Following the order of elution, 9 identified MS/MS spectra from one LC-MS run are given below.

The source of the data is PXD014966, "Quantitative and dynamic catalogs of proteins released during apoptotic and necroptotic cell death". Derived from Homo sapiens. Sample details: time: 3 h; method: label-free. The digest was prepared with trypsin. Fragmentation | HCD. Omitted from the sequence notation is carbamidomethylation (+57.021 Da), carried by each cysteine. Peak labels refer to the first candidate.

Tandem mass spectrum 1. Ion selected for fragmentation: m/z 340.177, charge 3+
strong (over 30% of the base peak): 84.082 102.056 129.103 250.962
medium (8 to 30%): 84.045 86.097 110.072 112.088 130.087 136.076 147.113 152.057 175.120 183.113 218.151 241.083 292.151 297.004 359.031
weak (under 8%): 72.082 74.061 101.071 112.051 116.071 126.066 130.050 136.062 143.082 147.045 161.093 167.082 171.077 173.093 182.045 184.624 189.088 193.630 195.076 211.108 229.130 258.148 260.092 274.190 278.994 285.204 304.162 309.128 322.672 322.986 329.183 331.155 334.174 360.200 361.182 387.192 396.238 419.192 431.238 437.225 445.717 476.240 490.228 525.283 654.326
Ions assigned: 147.11: y1 +K, 74.06: y1(2+), 218.15: y2 +A, 476.24: y4 +EE, 285.20: b2 +RK, 129.10: y1-H2O, 130.09: y1-NH3, 329.18: y3-H2O, 396.24: b3-H2O, 525.28: b4-H2O, 654.33: b5-H2O, 334.17: parent-H2O(3+), 84.05: E-H2O immonium, 84.08: K-NH3 immonium, 102.06: E immonium, 112.09: R-NH3 immonium
Matches:
1) RKEEEEAK	0.90
Intensity explained: 44%
Residues the ladder does not order: R1-K2

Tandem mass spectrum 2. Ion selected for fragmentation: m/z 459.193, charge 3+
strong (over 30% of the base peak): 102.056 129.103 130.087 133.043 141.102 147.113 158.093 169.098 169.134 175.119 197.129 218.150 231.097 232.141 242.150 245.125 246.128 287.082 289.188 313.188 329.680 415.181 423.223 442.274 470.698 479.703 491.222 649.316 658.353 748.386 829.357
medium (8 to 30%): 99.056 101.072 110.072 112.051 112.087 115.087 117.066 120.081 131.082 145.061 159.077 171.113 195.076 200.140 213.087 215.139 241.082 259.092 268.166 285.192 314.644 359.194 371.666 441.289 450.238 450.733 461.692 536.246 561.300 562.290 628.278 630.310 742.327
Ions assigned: 175.12: y1 +R, 491.22: y4 +SND, 628.28: y5 +H, 314.64: y5(2+), 742.33: y7 +GG, 371.67: y7(2+), 829.36: y8 +S, 415.18: y8(2+), 479.70: y9(2+) +E, 536.25: y10(2+) +L, 145.06: b2 +GS, 158.09: y1-NH3, 470.70: y9-H2O(2+), 287.08: b3-H2O, 117.07: a2, 102.06: E immonium, 110.07: H immonium, 112.09: R-NH3 immonium, 133.04: C(cam) immonium
Matches:
1) GSCLESGGHSNDR	0.99
Intensity explained: 29%
Species: Homo sapiens
Residues the ladder does not order: G1-S2, S10-D12

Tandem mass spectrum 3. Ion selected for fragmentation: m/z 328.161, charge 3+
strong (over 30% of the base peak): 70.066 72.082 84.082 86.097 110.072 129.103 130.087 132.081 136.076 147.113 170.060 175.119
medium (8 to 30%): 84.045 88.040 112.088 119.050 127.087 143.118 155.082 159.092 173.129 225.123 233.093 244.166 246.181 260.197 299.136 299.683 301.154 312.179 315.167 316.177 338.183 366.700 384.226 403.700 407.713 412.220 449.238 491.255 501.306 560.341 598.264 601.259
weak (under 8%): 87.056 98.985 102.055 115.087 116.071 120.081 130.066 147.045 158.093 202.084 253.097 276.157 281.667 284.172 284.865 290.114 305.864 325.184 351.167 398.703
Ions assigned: 175.12: y1 +R, 312.18: y2 +H, 449.24: y3 +H, 225.12: y3(2+), 281.67: y4(2+) +L, 325.18: y5(2+) +S, 398.70: y6(2+) +M(ox), 158.09: y1-NH3, 316.18: y5-H2O(2+), 366.70: y6-CH4SO(2+), 338.18: internal-SLH, 86.10: L/I immonium, 110.07: H immonium, 112.09: R-NH3 immonium, 159.09: W immonium
Matches:
1) WM(ox)SLHHR	0.99
Intensity explained: 27%
Species: Homo sapiens
Residues the ladder does not order: none

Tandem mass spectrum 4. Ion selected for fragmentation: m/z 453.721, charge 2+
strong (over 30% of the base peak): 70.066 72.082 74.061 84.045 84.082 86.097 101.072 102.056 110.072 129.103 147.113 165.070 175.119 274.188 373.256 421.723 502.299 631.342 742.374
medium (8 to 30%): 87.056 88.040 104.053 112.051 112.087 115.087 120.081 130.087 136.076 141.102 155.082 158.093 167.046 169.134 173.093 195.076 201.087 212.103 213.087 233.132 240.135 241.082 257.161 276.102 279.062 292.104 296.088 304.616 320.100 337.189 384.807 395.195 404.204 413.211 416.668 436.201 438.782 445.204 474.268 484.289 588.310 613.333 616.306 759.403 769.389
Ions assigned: 175.12: y1 +R, 274.19: y2 +V, 373.26: y3 +V, 502.30: y4 +E, 631.34: y5 +E, 759.40: y6 +Q, 276.10: b2 +M(ox)Q, 158.09: y1-NH3, 257.16: y2-NH3, 484.29: y4-H2O, 613.33: y5-H2O, 742.37: y6-NH3, 212.10: b2-CH4SO, 421.72: parent-CH4SO(2+), 445.20: parent-NH3(2+), 72.08: V immonium, 84.05: E-H2O immonium, 101.07: Q immonium, 102.06: E immonium, 104.05: M immonium, 112.09: R-NH3 immonium
Matches:
1) M(ox)QEEVVR	0.99
Intensity explained: 41%
Species: Homo sapiens
Residues the ladder does not order: none

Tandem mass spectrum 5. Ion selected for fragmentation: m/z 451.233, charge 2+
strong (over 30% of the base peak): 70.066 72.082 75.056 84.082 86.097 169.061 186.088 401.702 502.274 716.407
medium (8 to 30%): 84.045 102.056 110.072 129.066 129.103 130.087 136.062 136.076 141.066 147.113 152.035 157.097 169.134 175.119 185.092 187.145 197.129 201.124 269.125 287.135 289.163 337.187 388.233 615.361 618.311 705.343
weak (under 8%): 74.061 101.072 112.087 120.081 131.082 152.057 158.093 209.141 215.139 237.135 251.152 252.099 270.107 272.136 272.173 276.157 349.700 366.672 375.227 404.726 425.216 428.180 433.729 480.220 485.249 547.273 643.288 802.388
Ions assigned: 147.11: y1 +K, 276.16: y2 +E, 375.23: y3 +V, 547.27: y5 +GD, 618.31: y6 +A, 705.34: y7 +S, 401.70: y8(2+) +P, 197.13: b2 +VP, 129.10: y1-H2O, 130.09: y1-NH3, 337.19: b4-H2O, 169.13: a2, 428.18: internal-PSAGD, 70.07: P immonium, 72.08: V immonium, 84.05: E-H2O immonium, 84.08: K-NH3 immonium, 102.06: E immonium
Matches:
1) VPSAGDVEK	0.99
Intensity explained: 43%
Species: Homo sapiens
Residues the ladder does not order: G5-D6
Likely also present: GQTLNVNR (2+, m/z 451.25): 175.12: y1, 186.09: b2, 287.14: b3, 289.16: y2, 388.23: y3, 502.27: y4, 615.36: y5, 716.41: y6

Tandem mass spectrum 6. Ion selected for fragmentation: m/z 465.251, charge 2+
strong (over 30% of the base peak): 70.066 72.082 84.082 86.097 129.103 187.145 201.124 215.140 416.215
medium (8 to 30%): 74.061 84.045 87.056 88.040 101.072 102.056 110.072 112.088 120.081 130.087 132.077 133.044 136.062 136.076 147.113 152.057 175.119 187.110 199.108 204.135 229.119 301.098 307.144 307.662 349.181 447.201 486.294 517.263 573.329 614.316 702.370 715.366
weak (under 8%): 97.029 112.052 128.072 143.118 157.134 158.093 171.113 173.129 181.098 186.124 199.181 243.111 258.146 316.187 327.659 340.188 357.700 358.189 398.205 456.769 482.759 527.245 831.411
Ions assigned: 147.11: y1 +K, 204.14: y2 +G, 416.22: y4 +PD, 517.26: y5 +T, 614.32: y6 +P, 307.66: y6(2+), 715.37: y7 +T, 358.19: y7(2+), 215.14: b2 +TL, 316.19: b3 +T, 129.10: y1-H2O, 130.09: y1-NH3, 186.12: y2-H2O, 187.11: y2-NH3, 398.21: y4-H2O, 349.18: y7-H2O(2+), 74.06: a1, 187.15: a2, 171.11: internal-TP-CO, 181.10: internal-TP-H2O, 199.11: internal-TP, 70.07: P immonium, 84.08: K-NH3 immonium, 86.10: L/I immonium, 88.04: D immonium
Matches:
1) TLTPTPDGK	0.99
Intensity explained: 55%
Species: Homo sapiens
Residues the ladder does not order: T1-L2, P6-D7

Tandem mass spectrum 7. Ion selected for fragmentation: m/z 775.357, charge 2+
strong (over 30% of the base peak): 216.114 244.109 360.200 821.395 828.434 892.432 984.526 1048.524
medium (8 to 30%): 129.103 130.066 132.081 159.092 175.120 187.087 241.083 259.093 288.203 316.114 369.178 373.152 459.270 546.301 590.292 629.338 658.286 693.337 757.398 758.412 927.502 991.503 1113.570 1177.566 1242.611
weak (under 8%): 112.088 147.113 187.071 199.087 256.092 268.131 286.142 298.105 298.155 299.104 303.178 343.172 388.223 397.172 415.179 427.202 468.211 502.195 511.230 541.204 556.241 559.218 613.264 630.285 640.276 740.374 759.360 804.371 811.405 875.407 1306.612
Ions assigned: 175.12: y1 +R, 303.18: y2 +Q, 360.20: y3 +G, 459.27: y4 +V, 546.30: y5 +S, 693.34: y6 +M(ox), 821.40: y7 +Q, 892.43: y8 +A, 991.50: y9 +V, 1048.52: y10 +G, 1177.57: y11 +E, 1306.61: y12 +E, 244.11: b2 +GW, 373.15: b3 +E, 502.20: b4 +E, 559.22: b5 +G, 658.29: b6 +V, 343.17: y3-NH3, 629.34: y6-CH4SO, 757.40: y7-CH4SO, 804.37: y7-NH3, 828.43: y8-CH4SO, 875.41: y8-NH3, 927.50: y9-CH4SO, 984.53: y10-CH4SO, 1113.57: y11-CH4SO, 1242.61: y12-CH4SO, 541.20: b5-H2O, 640.28: b6-H2O, 216.11: a2, 187.07: internal-EG, 241.08: internal-EE-H2O, 259.09: internal-EE, 268.13: internal-EGV-H2O, 286.14: internal-EGV, 298.11: internal-EEG-H2O, 316.11: internal-EEG, 112.09: R-NH3 immonium, 159.09: W immonium
Matches:
1) GWEEGVAQM(ox)SVGQR	0.99
Intensity explained: 81%
Species: Homo sapiens
Residues the ladder does not order: G1-W2

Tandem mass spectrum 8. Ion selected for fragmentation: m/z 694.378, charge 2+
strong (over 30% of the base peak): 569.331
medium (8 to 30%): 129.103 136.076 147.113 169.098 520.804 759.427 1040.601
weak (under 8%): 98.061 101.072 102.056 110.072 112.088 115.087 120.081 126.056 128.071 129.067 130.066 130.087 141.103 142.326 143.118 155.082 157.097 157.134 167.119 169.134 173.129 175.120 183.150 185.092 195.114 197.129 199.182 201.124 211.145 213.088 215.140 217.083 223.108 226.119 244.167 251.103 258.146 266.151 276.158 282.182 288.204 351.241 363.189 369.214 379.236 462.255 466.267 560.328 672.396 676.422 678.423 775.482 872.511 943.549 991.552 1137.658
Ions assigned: 147.11: y1 +K, 276.16: y2 +E, 363.19: y3 +S, 462.26: y4 +V, 672.40: y6 +PL, 759.43: y7 +S, 872.51: y8 +I, 943.55: y9 +A, 1040.60: y10 +P, 520.80: y10(2+), 1137.66: y11 +P, 569.33: y11(2+), 251.10: b2 +YS, 129.10: y1-H2O, 130.09: y1-NH3, 258.15: y2-H2O, 560.33: y11-H2O(2+), 223.11: a2, 141.10: internal-PA-CO, 157.10: internal-SP-CO, 167.12: internal-PP-CO, 169.10: internal-PA, 173.13: internal-IS-CO, 183.15: internal-PL-CO, 185.09: internal-SP, 195.11: internal-PP, 201.12: internal-IS, 211.15: internal-PL, 217.08: internal-SE, 266.15: internal-PPA, 282.18: internal-PAI, 369.21: internal-PAIS, 379.24: internal-PPAI, 466.27: internal-PPAIS, 102.06: E immonium, 136.08: Y immonium
Matches:
1) YSPPAISPLVSEK	0.99
Intensity explained: 80%
Species: Homo sapiens
Residues the ladder does not order: Y1-S2, P8-L9

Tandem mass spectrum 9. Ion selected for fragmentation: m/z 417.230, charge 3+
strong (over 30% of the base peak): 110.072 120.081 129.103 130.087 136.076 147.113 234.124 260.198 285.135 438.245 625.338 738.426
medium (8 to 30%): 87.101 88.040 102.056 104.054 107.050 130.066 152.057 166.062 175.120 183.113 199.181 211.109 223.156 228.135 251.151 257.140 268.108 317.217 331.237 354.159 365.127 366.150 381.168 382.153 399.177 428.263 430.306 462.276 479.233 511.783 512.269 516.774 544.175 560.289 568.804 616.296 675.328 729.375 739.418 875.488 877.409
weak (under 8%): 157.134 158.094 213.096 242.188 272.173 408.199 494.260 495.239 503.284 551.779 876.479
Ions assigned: 147.11: y1 +K, 260.20: y2 +L, 331.24: y3 +A, 462.28: y4 +M, 738.43: y6 +LY, 875.49: y7 +H, 438.25: y7(2+), 511.78: y8(2+) +F, 568.80: y9(2+) +N, 228.14: b2 +LN, 512.27: b4 +FH, 129.10: y1-H2O, 130.09: y1-NH3, 242.19: y2-H2O, 560.29: y9-NH3(2+), 211.11: b2-NH3, 494.26: b4-H2O, 495.24: b4-NH3, 223.16: internal-HL-CO, 251.15: internal-HL, 257.14: internal-FH-CO, 285.14: internal-FH, 366.15: internal-YMA, 399.18: internal-NFH, 408.20: internal-LYM, 479.23: internal-LYMA, 104.05: M immonium, 110.07: H immonium, 120.08: F immonium, 136.08: Y immonium
Matches:
1) LNFHLYMALK	0.99
Intensity explained: 66%
Species: Homo sapiens
Residues the ladder does not order: L5-Y6